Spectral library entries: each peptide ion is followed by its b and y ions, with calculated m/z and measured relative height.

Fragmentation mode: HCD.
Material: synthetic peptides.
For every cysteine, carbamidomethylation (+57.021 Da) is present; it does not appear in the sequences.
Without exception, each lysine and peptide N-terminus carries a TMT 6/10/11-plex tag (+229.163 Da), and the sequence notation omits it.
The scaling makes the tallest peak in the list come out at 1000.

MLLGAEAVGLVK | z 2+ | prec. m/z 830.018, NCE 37
376.276   1000 <y1>,
361.211   750 <b1>,
474.295   720 <b2>,
645.450   550 <y4>,
915.517   510 <b7>,
587.379   490 <b3>,
844.480   460 <b6>,
1072.656   400 <y9>,
644.400   310 <b4>,
1014.586   310 <b8>,
475.344   280 <y2>,
715.437   270 <b5>,
1071.607   270 <b9>,
815.555   260 <y6>,
1185.740   260 <y10>,
744.518   210 <y5>,
1184.691   180 <b10>,
944.598   140 <y7>,
1283.760   110 <b11>,
1298.824   110 <y11>,
588.428   100 <y3>

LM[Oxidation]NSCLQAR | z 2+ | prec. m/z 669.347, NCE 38
175.119   1000 <y1>,
343.254   736 <b1>,
848.404   319 <y7>,
851.395   231 <b5>,
734.361   176 <y6>,
246.156   143 <y2>,
647.329   143 <y5>,
487.299   132 <y4>,
490.290   99 <b2>,
964.479   99 <b6>,
374.215   88 <y3>,
604.333   77 <b3>,
691.365   77 <b4>,
1092.538   66 <b7>,
995.440   44 <y8>,
1163.575   44 <b8>

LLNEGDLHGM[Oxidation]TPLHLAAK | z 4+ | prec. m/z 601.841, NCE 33
518.350   1000 <y3>,
631.434   490 <y4>,
447.313   453 <y2>,
871.472   453 <b6>,
591.977   377 <b14^3+>,
818.932   377 <b13^2+>,
376.276   340 <y1>,
642.371   245 <y10^2+>,
713.864   208 <b11^2+>,
384.750   189 <y5^2+>,
984.556   170 <b7>,
824.956   151 <y13^2+>,
561.311   132 <b8^2+>,
474.269   113 <y11^3+>,
710.900   113 <y11^2+>,
511.964   94 <y12^3+>,
589.822   76 <b9^2+>,
629.671   76 <b15^3+>,
653.350   76 <b16^3+>,
343.254   57 <b1>,
489.819   57 <y7^2+>,
570.381   57 <b3>,
663.340   57 <b10^2+>,
699.424   57 <b4>,
768.493   57 <y5>,
887.461   57 <b14^2+>,
456.338   38 <b2>,
569.313   38 <y14^3+>,
613.860   38 <y9^2+>,
762.390   38 <b12^2+>

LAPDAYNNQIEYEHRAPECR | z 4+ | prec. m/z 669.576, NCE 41
626.371   1000 <b4>,
697.408   690 <b5>,
414.291   620 <b2>,
335.150   330 <y2>,
343.254   290 <b1>,
730.341   260 <y11^2+>,
463.225   250 <y7^2+>,
673.799   220 <y10^2+>,
632.282   200 <y5>,
609.278   190 <y9^2+>,
175.119   180 <y1>,
860.472   140 <b6>,
561.245   130 <y4>,
908.413   110 <y14^2+>,
794.370   70 <y12^2+>,
851.392   70 <y13^2+>,
974.514   50 <b7>,
527.746   30 <y8^2+>

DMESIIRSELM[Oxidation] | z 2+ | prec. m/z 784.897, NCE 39
345.197   1000 <b1>,
692.312   820 <b4>,
805.396   790 <b5>,
645.832   710 <b9^2+>,
605.280   480 <b3>,
537.794   360 <b7^2+>,
918.480   350 <b6>,
166.053   260 <y1>,
476.238   210 <b2>,
702.374   200 <b10^2+>,
1161.614   150 <b8>,
581.310   140 <b8^2+>,
279.137   130 <y2>,
651.313   20 <y5>,
764.397   20 <y6>

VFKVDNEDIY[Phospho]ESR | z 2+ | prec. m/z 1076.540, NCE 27
1047.660   1000 <b5>,
1105.420   860 <y8>,
747.307   680 <y5>,
262.151   480 <y2>,
1405.773   440 <b8>,
175.119   370 <y1>,
329.239   210 <b1>,
912.424   180 <y12^2+>,
862.334   170 <y6>,
634.223   150 <y4>,
833.565   150 <b3>,
932.633   150 <b4>,
1290.746   130 <b7>,
1319.515   110 <y10>,
476.307   100 <b2>,
1220.447   100 <y9>,
989.484   80 <b12^2+>,
1161.703   70 <b6>,
991.377   60 <y7>,
1518.857   60 <b9>,
1890.929   60 <b11>,
838.890   40 <y11^2+>

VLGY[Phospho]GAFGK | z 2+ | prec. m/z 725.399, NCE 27
329.239   1000 <b1>,
442.323   590 <b2>,
1121.559   590 <y8>,
1008.475   490 <y7>,
433.297   290 <y2>,
742.374   220 <b4>,
708.424   200 <y5>,
580.366   170 <y3>,
870.432   160 <b6>,
1017.501   140 <b7>,
376.276   130 <y1>,
499.344   110 <b3>,
951.454   90 <y6>,
561.283   80 <y8^2+>,
1074.522   60 <b8>,
799.395   40 <b5>

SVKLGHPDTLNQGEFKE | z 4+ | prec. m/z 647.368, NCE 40
540.850   1000 <b6^2+>,
431.596   490 <b8^3+>,
472.321   400 <b5^2+>,
505.318   290 <y2>,
652.387   260 <y3>,
646.890   220 <b8^2+>,
838.451   180 <y5>,
465.278   120 <b9^3+>,
387.268   80 <b3^2+>,
443.810   70 <b4^2+>,
781.429   70 <y4>,
540.987   60 <b11^3+>,
360.903   50 <b6^3+>,
697.414   50 <b9^2+>,
943.634   40 <b5>,
148.060   30 <y1>,
317.202   30 <b1>,
416.271   30 <b2>,
502.973   30 <b10^3+>,
810.977   30 <b11^2+>,
753.956   20 <b10^2+>,
773.529   20 <b3>,
966.509   20 <y6>,
1080.552   20 <y7>,
583.674   10 <b12^3+>,
589.377   10 <b7^2+>,
602.681   10 <b13^3+>,
886.613   10 <b4>,
1080.693   10 <b6>

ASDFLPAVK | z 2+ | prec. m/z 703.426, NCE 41
503.266   1000 <b3>,
643.434   890 <y4>,
650.335   650 <b4>,
763.419   440 <b5>,
376.276   400 <y1>,
475.344   200 <y2>,
301.207   180 <b1>,
931.509   120 <b7>,
903.586   100 <y6>,
756.518   90 <y5>,
388.239   80 <b2>,
546.381   70 <y3>,
860.472   60 <b6>,
1030.577   50 <b8>,
1105.646   30 <y8>,
322.221   10 <y4^2+>

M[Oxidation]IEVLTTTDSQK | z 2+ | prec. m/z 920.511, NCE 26
591.366   1000 <y3>,
1009.536   500 <y7>,
377.206   375 <b1>,
1122.620   375 <y8>,
376.276   250 <y1>,
490.290   250 <b2>,
619.332   250 <b3>,
718.401   250 <b4>,
831.485   250 <b5>,
908.489   250 <y6>,
1221.689   250 <y9>,
1249.655   250 <b9>,
1350.731   250 <y10>,
1463.815   250 <y11>,
807.441   125 <y5>